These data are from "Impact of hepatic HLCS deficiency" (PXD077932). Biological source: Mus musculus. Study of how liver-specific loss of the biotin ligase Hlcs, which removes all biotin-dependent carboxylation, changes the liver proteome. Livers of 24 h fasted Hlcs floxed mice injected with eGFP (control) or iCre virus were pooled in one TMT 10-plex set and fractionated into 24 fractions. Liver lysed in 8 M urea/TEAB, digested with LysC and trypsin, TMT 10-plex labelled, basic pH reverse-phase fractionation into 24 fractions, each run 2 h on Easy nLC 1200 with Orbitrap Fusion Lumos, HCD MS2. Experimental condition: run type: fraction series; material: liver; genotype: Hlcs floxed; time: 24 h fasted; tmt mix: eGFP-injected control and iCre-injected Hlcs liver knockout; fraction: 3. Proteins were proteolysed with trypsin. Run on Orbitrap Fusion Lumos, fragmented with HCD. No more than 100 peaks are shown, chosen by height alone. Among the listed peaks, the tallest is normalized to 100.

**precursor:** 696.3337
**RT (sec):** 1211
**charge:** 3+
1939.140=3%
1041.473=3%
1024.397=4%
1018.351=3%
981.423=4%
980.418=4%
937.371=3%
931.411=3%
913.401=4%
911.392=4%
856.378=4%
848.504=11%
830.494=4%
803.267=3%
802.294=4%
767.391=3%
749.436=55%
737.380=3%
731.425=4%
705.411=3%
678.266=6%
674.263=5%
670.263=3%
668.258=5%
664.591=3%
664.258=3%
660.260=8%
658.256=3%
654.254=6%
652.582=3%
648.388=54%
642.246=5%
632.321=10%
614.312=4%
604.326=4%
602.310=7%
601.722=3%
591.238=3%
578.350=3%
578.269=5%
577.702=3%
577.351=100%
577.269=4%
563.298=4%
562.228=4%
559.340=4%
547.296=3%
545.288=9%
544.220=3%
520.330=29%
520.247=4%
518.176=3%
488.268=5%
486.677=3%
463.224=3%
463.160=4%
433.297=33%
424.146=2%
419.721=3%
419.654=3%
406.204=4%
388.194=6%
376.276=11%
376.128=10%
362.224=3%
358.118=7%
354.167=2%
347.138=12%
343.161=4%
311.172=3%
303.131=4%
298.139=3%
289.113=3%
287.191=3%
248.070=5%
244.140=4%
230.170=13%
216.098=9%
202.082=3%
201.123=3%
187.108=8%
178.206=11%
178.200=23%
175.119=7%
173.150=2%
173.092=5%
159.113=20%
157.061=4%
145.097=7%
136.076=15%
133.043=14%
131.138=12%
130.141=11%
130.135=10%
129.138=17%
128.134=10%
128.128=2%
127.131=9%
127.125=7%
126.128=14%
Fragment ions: reporter ion at 126.13, reporter ion at 127.13, reporter ion at 127.13, reporter ion at 128.13, reporter ion at 128.13, reporter ion at 129.14, reporter ion at 130.14, reporter ion at 130.14, reporter ion at 131.14, imm(C(cam)) at 133.04, internal TA-CO at 145.10, a2 at 159.11, internal TA at 173.09, b2 at 187.11, internal VT at 201.12, internal SN at 202.08, internal SQ at 216.10, intact tag at 230.17, internal C[Carbamidomethyl]S at 248.07, internal SSN at 289.11, internal SQS at 303.13, b3 at 347.14, internal C[Carbamidomethyl]SQ-H2O at 358.12, internal C[Carbamidomethyl]SQ at 376.13, y1 at 376.28, y2 at 433.30, internal C[Carbamidomethyl]SQS at 463.16, y3 at 520.33, b5-H2O at 544.22, y4-H2O at 559.34, b5 at 562.23, y4 at 577.35, y4 13C at 578.35, y5 at 648.39, y6-H2O at 731.43, y6 at 749.44, y7-H2O at 830.49, y7 at 848.50, b9 at 937.37, b10 at 1024.40
Interpretation: SVC[Carbamidomethyl]SQSSSNSSQVTAGSGK[TMT6plex] (0.99)
Mods: carbamidomethylation on C3 and a TMT 6/10/11-plex tag on K19; Theoretical neutral mass: 2085.9800 Da; Mass error: -0.3 ppm; Organism: Mus musculus; Residues whose order the peaks leave open: S1-V2, S4-Q5, S6-N9, S11-Q12